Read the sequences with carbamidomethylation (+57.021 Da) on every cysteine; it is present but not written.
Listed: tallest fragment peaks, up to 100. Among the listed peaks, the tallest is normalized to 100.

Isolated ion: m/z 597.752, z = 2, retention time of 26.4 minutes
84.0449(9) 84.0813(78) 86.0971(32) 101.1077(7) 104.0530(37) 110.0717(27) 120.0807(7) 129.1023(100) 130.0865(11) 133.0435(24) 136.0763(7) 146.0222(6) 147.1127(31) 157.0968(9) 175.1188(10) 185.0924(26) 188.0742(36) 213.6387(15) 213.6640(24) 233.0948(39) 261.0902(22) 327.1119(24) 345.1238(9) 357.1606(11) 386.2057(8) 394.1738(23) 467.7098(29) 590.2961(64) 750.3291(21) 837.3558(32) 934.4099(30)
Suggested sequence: MEPSCPVCSK
ID confidence: confident
Alternatives: none close
Theoretical neutral mass: 1193.4879 Da; Share of listed intensity explained: 79%; Backbone bonds with an ion: 6 of 9; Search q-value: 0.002; Protein's organism: Dreissena polymorpha; Observed mass: 1193.489 Da; Residues whose order the peaks leave open: M1-E2, P6-V7, C8-S9
Peak labels:
147.1127,y1
394.1738,y3
590.2961,y5
750.3291,y6
837.3558,y7
934.4099,y8
467.7098,y8²⁺
261.0902,b2
129.1023,y1-H2O
130.0865,y1-NH3
233.0948,a2
157.0968,internal PS-CO
185.0924,internal PS
327.1119,internal PSC-H2O
345.1238,internal PSC
357.1606,internal CPV
84.0449,immonium E-H2O
84.0813,immonium K-NH3
101.1077,immonium K
104.0530,immonium M
133.0435,immonium C(cam)

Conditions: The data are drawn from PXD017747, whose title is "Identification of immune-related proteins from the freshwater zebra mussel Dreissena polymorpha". The biological material was derived from Dreissena polymorpha. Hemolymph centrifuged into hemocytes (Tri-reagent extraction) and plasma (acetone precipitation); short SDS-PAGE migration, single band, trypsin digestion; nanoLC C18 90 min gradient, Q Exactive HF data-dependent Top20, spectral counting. The digesting enzyme was trypsin. Spectrometer: Q Exactive HF.